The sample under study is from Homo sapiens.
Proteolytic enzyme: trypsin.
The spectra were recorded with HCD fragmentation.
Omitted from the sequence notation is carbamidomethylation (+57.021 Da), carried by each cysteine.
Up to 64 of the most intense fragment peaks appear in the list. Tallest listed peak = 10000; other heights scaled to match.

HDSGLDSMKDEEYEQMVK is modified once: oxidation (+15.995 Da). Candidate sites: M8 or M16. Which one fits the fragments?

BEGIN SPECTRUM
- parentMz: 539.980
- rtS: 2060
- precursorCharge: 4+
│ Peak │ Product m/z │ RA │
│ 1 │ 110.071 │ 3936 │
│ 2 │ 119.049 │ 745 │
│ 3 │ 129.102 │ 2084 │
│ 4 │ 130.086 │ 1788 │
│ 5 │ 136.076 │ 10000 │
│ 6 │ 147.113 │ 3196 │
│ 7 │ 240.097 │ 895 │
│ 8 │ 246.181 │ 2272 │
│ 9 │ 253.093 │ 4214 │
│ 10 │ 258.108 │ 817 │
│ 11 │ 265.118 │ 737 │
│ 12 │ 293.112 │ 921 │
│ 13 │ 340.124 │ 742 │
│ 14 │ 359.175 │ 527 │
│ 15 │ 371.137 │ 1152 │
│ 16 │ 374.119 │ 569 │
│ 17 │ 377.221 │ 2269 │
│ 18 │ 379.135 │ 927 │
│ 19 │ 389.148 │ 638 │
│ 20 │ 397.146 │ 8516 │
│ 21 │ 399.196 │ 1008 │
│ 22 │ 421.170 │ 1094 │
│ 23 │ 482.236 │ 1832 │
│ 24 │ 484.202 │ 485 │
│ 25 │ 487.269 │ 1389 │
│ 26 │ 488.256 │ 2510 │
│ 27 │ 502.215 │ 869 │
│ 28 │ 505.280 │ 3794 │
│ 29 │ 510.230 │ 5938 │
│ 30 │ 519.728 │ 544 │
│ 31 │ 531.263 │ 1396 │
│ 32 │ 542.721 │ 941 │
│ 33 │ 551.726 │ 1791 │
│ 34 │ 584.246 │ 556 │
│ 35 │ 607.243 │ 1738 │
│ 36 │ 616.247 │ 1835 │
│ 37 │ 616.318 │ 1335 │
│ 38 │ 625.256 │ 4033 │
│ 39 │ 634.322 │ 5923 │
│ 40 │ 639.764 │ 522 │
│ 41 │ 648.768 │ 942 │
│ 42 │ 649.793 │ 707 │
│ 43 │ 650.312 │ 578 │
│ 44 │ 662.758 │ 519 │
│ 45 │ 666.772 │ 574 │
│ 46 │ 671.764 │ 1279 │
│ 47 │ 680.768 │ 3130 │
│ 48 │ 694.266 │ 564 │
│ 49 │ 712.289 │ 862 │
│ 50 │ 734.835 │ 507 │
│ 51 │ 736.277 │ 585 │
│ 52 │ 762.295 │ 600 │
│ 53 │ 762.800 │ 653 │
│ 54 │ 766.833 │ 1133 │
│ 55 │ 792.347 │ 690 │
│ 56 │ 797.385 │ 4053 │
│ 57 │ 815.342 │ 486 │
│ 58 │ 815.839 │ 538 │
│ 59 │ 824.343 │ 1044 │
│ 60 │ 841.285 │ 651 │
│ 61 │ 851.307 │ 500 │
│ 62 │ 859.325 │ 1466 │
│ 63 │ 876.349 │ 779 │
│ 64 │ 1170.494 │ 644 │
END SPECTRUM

The residue carrying it is M8: HDSGLDSM[Oxidation]KDEEYEQMVK. For y4 at 505.280, y5 at 634.322 and y6 at 797.385, M8 gives a match and placement on M16 gives none.

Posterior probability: 0.90
Annotated peaks: 110.071 immonium H, 129.102 y1-18, 130.086 y1-17, 136.076 immonium Y, 147.113 y1, 240.097 int EQ-18, 246.181 y2, 253.093 b2, 258.108 int EQ, 265.118 int EY-28, 293.112 int EY, 340.124 b3, 359.175 int QMV, 371.137 int EQM-18, 374.119 int DEE, 377.221 y3, 379.135 b4-18, 389.148 int EQM, 397.146 b4, 399.196 y6^2, 421.170 int YEQ, 482.236 a5, 487.269 y4-18, 488.256 y4-17, 502.215 int KDEE, 505.280 y4, 510.230 b5, 519.728 y8-17^2, 542.721 b10-18^2, 551.726 b10^2, 607.243 b6-18, 616.247 b11^2, 625.256 b6, 634.322 y5, 649.793 y10^2, 671.764 b12-18^2, 680.768 b12^2, 712.289 b7, 734.835 y12-64^2, 762.295 b13^2, 762.800 b13^2 isotope, 766.833 y12^2, 792.347 y13-64^2, 797.385 y6, 815.342 y13-18^2, 815.839 y13-17^2, 824.343 y13^2, 859.325 b8, 1170.494 y9